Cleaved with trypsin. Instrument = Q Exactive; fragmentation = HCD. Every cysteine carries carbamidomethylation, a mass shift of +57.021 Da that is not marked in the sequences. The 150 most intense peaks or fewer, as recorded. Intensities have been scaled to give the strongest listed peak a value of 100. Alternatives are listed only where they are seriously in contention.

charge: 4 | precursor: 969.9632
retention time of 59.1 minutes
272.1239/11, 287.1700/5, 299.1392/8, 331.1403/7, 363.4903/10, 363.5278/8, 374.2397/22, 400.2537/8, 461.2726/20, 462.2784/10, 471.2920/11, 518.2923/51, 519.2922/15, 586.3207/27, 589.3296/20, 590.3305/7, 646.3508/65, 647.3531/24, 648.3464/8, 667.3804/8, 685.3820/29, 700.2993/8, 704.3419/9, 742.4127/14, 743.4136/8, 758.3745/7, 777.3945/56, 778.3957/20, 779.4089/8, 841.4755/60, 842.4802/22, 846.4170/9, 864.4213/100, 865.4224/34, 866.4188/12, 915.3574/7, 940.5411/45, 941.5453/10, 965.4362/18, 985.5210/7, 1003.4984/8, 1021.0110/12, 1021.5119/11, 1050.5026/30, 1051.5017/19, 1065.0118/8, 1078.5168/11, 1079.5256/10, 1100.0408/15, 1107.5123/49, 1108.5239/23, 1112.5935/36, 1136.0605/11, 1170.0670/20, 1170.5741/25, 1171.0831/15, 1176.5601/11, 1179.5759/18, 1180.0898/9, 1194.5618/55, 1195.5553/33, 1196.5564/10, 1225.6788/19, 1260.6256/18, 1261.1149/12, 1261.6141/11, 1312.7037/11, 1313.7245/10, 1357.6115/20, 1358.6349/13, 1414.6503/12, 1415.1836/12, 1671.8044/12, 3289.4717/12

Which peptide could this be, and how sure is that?
KASLADVGVVGDLSNEDGNKASAASYYSGWSMGAGSGLGK
ID confidence: 99%

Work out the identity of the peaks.
272.1239 = int. DVG | 287.1700 = b3 | 331.1403 = int. SGW | 374.2397 = y4 | 400.2537 = b4 | 461.2726 = y5 | 462.2784 = y5 isotope | 471.2920 = b5 | 518.2923 = y6 | 519.2922 = y6 isotope | 586.3207 = b6 | 589.3296 = y7 | 590.3305 = y7 isotope | 646.3508 = y8 | 647.3531 = y8 isotope | 648.3464 = b14-NH3++ | 667.3804 = b7-H2O | 685.3820 = b7 | 742.4127 = b8 | 743.4136 = b8 isotope | 777.3945 = y9 | 778.3957 = y9 isotope | 841.4755 = b9 | 842.4802 = b9 isotope | 846.4170 = y10-H2O | 864.4213 = y10 | 865.4224 = y10 isotope | 866.4188 = y10 2nd isotope | 940.5411 = b10 | 941.5453 = b10 isotope | 1021.0110 = b21++ | 1021.5119 = b21++ isotope | 1050.5026 = y11 | 1051.5017 = y11 isotope | 1100.0408 = b23++ | 1107.5123 = y12 | 1108.5239 = y12 isotope | 1112.5935 = b12 | 1170.0670 = b25-H2O++ | 1170.5741 = b25-H2O++ isotope | 1171.0831 = b25-H2O++ 2nd isotope | 1176.5601 = y13-H2O | 1194.5618 = y13 | 1195.5553 = y13 isotope | 1196.5564 = y13 2nd isotope | 1225.6788 = b13 | 1260.6256 = b26++ | 1312.7037 = b14 | 1357.6115 = y14